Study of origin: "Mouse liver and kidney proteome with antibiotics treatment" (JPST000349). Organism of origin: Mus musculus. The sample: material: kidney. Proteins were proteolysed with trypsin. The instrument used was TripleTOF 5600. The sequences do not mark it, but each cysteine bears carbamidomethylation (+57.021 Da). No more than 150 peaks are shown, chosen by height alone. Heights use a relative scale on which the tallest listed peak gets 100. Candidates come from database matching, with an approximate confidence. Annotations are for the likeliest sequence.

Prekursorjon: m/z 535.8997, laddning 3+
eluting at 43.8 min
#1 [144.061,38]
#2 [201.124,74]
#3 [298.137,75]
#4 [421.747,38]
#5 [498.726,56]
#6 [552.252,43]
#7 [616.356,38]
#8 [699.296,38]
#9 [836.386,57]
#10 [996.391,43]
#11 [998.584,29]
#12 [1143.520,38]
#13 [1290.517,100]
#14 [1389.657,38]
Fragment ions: 552.252 is y5; 836.386 is y7; 996.391 is y8; 1290.517 is y10; 298.137 is b3-H2O; 201.124 is int(TV)
Matches: {"DTVFFCHFTCSGK": "90%"}
Monoisotopic mass: 1604.6752 Da; Precursor error: +1.3 ppm; Explained intensity: 56%; Cleavages seen: 4 of 12; Source protein: Intercellular adhesion molecule 2 (Icam2, P35330); Location: 86-98; Protein's organism: Mus musculus; Residues the ladder does not order: D1-V3, H7-F8, T9-K13